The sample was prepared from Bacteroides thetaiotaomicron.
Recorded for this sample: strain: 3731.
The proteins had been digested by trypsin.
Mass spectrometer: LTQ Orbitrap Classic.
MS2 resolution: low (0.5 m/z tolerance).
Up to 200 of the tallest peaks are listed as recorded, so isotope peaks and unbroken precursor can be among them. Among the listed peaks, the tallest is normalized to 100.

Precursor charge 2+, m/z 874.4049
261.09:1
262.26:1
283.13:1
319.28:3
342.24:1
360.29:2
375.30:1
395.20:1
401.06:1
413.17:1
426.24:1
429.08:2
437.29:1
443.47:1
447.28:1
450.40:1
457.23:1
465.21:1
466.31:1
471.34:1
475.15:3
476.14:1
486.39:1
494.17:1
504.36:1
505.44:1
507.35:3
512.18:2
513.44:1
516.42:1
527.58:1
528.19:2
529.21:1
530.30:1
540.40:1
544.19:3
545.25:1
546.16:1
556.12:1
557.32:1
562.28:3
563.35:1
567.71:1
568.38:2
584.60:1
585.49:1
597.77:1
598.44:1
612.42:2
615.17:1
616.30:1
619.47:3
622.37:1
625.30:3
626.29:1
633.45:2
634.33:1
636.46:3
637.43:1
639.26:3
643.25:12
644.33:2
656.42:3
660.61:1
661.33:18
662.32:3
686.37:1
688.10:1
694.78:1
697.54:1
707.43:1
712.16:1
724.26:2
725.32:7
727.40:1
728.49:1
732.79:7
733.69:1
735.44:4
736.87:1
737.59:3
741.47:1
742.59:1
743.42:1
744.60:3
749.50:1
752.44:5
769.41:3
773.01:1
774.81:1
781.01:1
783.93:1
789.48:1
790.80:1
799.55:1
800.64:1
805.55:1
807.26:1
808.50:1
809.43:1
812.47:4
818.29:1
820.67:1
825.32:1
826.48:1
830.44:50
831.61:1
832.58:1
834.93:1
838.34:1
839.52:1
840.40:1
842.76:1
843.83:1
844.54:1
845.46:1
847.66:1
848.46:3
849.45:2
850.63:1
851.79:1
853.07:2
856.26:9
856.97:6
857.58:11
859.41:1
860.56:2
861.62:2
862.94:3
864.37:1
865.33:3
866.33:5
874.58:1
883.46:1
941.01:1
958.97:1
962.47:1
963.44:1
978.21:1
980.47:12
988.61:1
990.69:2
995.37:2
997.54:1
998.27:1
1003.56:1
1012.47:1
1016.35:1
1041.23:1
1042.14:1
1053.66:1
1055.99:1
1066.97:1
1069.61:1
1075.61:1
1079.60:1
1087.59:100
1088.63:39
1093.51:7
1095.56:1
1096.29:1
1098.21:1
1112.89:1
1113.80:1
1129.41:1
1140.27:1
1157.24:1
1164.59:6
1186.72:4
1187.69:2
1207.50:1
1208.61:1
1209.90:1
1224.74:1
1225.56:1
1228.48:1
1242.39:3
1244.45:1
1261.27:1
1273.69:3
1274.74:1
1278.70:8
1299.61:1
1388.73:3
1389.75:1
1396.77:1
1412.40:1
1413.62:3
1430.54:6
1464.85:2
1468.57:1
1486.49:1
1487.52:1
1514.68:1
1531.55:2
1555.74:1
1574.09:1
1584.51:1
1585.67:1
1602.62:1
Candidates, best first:
1. MEVDSVPEELDEISR - 99%
PTMs: none
Elemental formula: C72H118N18O30S
Monoisotopic mass: 1746.7982 Da
Mass error: -1.7 ppm
Matched intensity: 39%
Backbone bonds with an ion: 6 of 14
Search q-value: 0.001
Neutral mass: 1746.795 Da
Fragment ions:
* 475.15 = b4
* 476.14 = b4 M+1
* 562.28 = b5
* 563.35 = b5 M+1
* 619.47 = y5
* 643.25 = b6-H2O
* 661.33 = b6
* 662.32 = b6 M+1
* 735.44 = y13-H2O++
* 744.60 = y13++
* 1087.59 = y9
* 1088.63 = y9 M+1
* 1186.72 = y10
* 1187.69 = y10 M+1
* 1273.69 = y11
* 1274.74 = y11 M+1
* 1388.73 = y12
* 1389.75 = y12 M+1